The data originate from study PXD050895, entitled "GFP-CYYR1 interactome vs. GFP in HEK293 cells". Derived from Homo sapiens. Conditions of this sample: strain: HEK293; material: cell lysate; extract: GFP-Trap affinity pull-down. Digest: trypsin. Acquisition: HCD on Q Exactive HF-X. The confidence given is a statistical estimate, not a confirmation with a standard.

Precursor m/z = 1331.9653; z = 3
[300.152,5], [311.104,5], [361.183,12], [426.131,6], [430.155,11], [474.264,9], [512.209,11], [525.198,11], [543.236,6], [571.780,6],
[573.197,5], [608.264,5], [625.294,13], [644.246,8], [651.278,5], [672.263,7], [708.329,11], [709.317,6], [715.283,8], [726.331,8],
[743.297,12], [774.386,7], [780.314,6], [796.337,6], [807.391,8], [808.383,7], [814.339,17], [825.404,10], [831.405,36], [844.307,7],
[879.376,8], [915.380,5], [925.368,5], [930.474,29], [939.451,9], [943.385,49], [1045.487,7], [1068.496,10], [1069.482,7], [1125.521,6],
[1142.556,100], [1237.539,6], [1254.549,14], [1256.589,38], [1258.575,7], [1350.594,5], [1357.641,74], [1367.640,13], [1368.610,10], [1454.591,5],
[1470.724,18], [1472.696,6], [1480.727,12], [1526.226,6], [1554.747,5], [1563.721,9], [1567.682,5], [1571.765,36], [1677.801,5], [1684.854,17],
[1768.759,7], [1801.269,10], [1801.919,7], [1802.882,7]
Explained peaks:
  361.183 y3
  474.264 y4
  774.386 y7
  831.405 y8
  930.474 y9
  1045.487 y10
  1142.556 y11
  571.780 y11²⁺
  1256.589 y12
  1357.641 y13
  1470.724 y14
  1571.765 y15
  1684.854 y16
  1526.226 y29²⁺
  525.198 b4
  672.263 b5
  743.297 b6
  814.339 b7
  943.385 b8
  1454.591 b13
  1567.682 b14
  1125.521 y11-NH3
  1554.747 y15-NH3
  608.264 b5-CH4SO
  796.337 b7-H2O
  925.368 b8-H2O
  915.380 a8
  300.152 int(GEI)
  311.104 int(M(ox)Y)
  426.131 int(M(ox)YD)
  430.155 int(NEGE)
  512.209 int(PGNNE)
  573.197 int(M(ox)YDF)
  625.294 int(PGNNEL)
Peptide call: VM(ox)YDFAAEPGNNELTVNEGEIITITNPDVGGGWLEGR [0.99]
Intensity explained: 71% | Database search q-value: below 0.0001 | Protein: Sorting nexin-9 (SNX9, Q9Y5X1) | Residues: 7-43 | Organism: Homo sapiens | Observed mass: 3992.874 Da | Residues the ladder does not order: V1-D4, P9-E13, T15-I21, G31-W33, E35-R37